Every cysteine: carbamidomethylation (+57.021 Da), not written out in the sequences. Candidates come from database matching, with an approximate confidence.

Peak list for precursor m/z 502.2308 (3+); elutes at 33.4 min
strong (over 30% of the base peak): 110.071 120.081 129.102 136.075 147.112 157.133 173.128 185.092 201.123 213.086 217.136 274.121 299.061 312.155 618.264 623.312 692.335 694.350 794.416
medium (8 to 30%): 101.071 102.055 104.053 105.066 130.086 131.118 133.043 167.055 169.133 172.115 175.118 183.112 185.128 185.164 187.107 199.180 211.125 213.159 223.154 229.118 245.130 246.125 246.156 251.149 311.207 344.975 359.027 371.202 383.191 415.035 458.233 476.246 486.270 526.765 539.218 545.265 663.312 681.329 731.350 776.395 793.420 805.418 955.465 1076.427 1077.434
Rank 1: MIALSCDDVESHK
Match probability: 0.90
Other candidates: none in contention
Mods: only the fixed ones
Molecular formula: C61H101N17O23S2
Calculated mass: 1503.6698 Da
Precursor mass error: +0.5 ppm
Share of listed intensity explained: 20%
Bonds covered: 4 of 12
Protein match: Peroxiredoxin-6-like (LOC116304834, A0A6P8IU89)
Fragment assignments: 102.06 [Imm-E] | 104.05 [Imm-M] | 110.07 [Imm-H] | 129.10 [y1-H2O] | 130.09 [y1-NH3] | 133.04 [Imm-C(cam)] | 147.11 [y1] | 217.14 [a2] | 245.13 [b2] | 371.20 [y3] | 1076.43 [y9] | 1077.43 [y9 M+1]

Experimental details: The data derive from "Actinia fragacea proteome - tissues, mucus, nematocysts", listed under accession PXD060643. Taxon: Actinia fragacea. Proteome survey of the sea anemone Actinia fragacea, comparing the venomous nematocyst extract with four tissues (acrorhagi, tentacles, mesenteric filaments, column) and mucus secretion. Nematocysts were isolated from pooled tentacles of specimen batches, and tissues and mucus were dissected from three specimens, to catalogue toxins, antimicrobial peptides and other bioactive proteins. Protein digestion was performed with trypsin. Which instrument? Q Exactive HF.